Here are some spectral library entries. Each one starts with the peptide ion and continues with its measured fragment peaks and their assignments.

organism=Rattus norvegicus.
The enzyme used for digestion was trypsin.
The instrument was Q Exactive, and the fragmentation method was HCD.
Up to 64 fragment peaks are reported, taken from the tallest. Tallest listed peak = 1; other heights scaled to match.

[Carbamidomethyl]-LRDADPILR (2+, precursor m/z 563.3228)
    143.118; I=0.19 "a1"
    147.113; I=0.03
    158.093; I=0.06 "y1-NH3"
    171.113; I=0.02 "b1"
    175.119; I=0.38 "y1"
    183.113; I=0.03
    183.150; I=0.02 "int PI-CO"
    211.146; I=0.04 "int PI"
    212.832; I=0.02
    233.166; I=0.02
    251.152; I=0.02
    253.166; I=0.08
    269.127; I=0.02
    271.178; I=0.08 "y2-NH3"
    274.430; I=0.02
    287.136; I=0.02
    300.789; I=0.02
    310.191; I=0.03 "b2-NH3"
    333.953; I=0.01
    345.227; I=0.03
    425.215; I=0.03 "b3-NH3"
    442.246; I=0.04 "b3"
    481.319; I=0.05 "y4-NH3"
    489.252; I=0.02
    498.258; I=0.02
    498.339; I=1.00 "y4"
    513.285; I=0.02 "b4"
    530.305; I=0.02
    547.295; I=0.02
    556.327; I=0.06
    611.282; I=0.03 "b5-NH3"
    628.304; I=0.96 "b5"
    662.330; I=0.06
    684.410; I=0.04 "y6"
    725.369; I=0.02 "b6"
    734.360; I=0.02
    799.433; I=0.09 "y7"
    810.452; I=0.04 "a7"
    823.100; I=0.01
    838.438; I=0.09 "b7"
    923.529; I=0.04 "a8"
    938.510; I=0.04 "y8-NH3"
    951.542; I=0.06 "b8"
Probability correct: 85%

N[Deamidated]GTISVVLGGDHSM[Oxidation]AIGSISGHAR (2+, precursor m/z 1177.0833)
    175.119; I=0.43 "y1"
    246.156; I=0.22 "y2"
    256.092; I=0.19 "b3-H2O"
    274.103; I=0.25 "b3"
    300.799; I=0.24
    359.192; I=0.15 "a4"
    369.176; I=0.17 "b4-H2O"
    383.216; I=0.16 "y3"
    387.187; I=0.17 "b4"
    424.183; I=0.19
    440.237; I=0.24 "y4"
    442.191; I=0.22
    456.207; I=0.20 "b5-H2O"
    474.233; I=0.15
    527.270; I=0.49 "y5"
    537.265; I=0.44
    555.274; I=0.56 "b6-H2O"
    573.287; I=0.30 "b6"
    636.331; I=0.16
    640.357; I=0.12 "y6"
    654.348; I=0.43 "b7-H2O"
    672.354; I=0.52 "b7"
    727.390; I=0.17 "y7"
    784.408; I=0.87 "y8"
    784.864; I=0.17 "y16++"
    785.426; I=0.34 "b8"
    841.406; I=0.16 "y17++"
    897.489; I=0.29 "y9"
    968.517; I=0.23 "y10"
    984.495; I=0.13
    1031.614; I=0.14
    1087.570; I=0.13 "y23-CH4SO++"
    1119.550; I=0.16 "y23++"
    1136.062; I=0.14
    1138.590; I=0.24 "y12-CH4SO"
    1145.089; I=1.00
    1151.557; I=0.17 "b12"
    1168.077; I=0.18 "prec-H2O++"
    1168.574; I=0.44 "prec-NH3++"
    1169.546; I=0.12
    1202.587; I=0.31 "y12"
    1275.640; I=0.27
    1292.583; I=0.12
    1339.654; I=0.45 "y13"
    1391.645; I=0.19
    1392.676; I=0.16 "b15-CH4SO"
    1447.702; I=0.17 "y15-CH4SO"
    1448.687; I=0.14
    1454.678; I=0.13 "y14"
    1455.673; I=0.13 "y14 iso1"
    1462.681; I=0.13
    1504.732; I=0.59 "y16-CH4SO"
    1505.714; I=0.38
    1506.765; I=0.12
    1511.693; I=0.24 "y15"
    1568.724; I=0.88 "y16"
    1617.802; I=0.43 "y17-CH4SO"
    1681.805; I=0.65 "y17"
    1716.849; I=0.21
    1717.893; I=0.15
    1780.862; I=0.14 "y18"
    1781.866; I=0.33
    1903.980; I=0.12
    1967.990; I=0.13
Probability correct: 98%